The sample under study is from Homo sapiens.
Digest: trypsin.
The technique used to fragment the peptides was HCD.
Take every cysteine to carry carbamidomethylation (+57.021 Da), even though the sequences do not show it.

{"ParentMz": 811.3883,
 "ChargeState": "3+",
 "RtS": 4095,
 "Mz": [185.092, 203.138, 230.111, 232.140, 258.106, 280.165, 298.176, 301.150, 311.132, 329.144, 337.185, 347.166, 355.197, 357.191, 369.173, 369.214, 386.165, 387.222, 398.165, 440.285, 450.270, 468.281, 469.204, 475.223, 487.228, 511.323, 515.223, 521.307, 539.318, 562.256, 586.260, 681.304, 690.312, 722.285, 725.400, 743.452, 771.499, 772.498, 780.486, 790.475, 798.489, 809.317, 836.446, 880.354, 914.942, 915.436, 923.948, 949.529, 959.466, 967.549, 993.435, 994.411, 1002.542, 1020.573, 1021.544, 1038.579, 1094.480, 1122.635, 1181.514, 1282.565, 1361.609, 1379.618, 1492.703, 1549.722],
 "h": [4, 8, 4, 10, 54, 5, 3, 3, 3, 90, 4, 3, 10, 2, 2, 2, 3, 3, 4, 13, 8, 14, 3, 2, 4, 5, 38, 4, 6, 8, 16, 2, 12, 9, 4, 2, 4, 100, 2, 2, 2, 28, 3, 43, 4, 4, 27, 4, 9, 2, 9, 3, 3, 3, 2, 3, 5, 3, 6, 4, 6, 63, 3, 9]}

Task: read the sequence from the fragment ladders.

Taking the precursor at m/z 811.3883 with its charge of 3+, we get a neutral mass of 2431.143 Da.

y series read C-terminus first; origin at water plus a proton (19.018):
y2 232.140: +213.122 = perhaps G + R, or N + V (order unknown)
y3 347.166: +115.026 = D
y4 475.223: +128.057 = Q
y5 562.256: +87.033 = S
y6 722.285: +160.029 = C(+57.02)
y7 809.317: +87.032 = S
y8 880.354: +71.037 = A
y9 993.435: +113.081 = L/I
y10 1094.480: +101.045 = T
y11 1181.514: +87.034 = S
y12 1282.565: +101.051 = T
y13 1379.618: +97.053 = P
y14 1492.703: +113.085 = L/I
y15 1549.722: +57.019 = G
Between the last y ion and the whole peptide (MH+): 882.43 = a stretch of undetermined residues

The b series is read from the N-terminus and starts from a proton (1.007):
b2 258.106: +257.099 = perhaps A + W, or C(+57.02) + P, or E + Q (order unknown)
b3 329.144: +71.038 = A
b4 515.223: +186.079 = W
b5 586.260: +71.037 = A

From b 586.260, y 1549.722 and the neutral mass: 297.18 = a stretch of undetermined residues

These singly charged ions give only part of the sequence: [gap 257.099]AWA[gap 297.18]GLPTSTLASCSQD[gap 213.122]. Any L could be I.

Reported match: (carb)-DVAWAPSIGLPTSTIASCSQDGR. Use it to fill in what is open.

(carb)-DV accounts for the 257.099 gap (calc. 257.101).
PSI accounts for the 297.18 gap (calc. 297.169).
GR accounts for the 213.122 gap (calc. 213.123).
The whole peptide comes to 2431.144 Da, against 2431.143 measured.

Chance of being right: 99%
What each peak is: 185.092 is int. PS | 230.111 is a2 | 232.140 is y2 | 258.106 is b2 | 280.165 is int. PSI-H2O | 298.176 is int. PSI | 301.150 is a3 | 311.132 is b3-H2O | 329.144 is b3 | 347.166 is y3 | 355.197 is int. PSIG | 357.191 is int. VAW | 369.214 is int. APSI | 468.281 is int. PSIGL | 475.223 is y4 | 487.228 is a4 | 515.223 is b4 | 562.256 is y5 | 586.260 is b5 | 681.304 is y13-H2O++ | 690.312 is y13++ | 722.285 is y6 | 809.317 is y7 | 880.354 is y8 | 914.942 is y18-H2O++ | 915.436 is y18-NH3++ | 923.948 is y18++ | 959.466 is y19++ | 993.435 is y9 | 1094.480 is y10 | 1181.514 is y11 | 1282.565 is y12 | 1361.609 is y13-H2O | 1379.618 is y13 | 1492.703 is y14 | 1549.722 is y15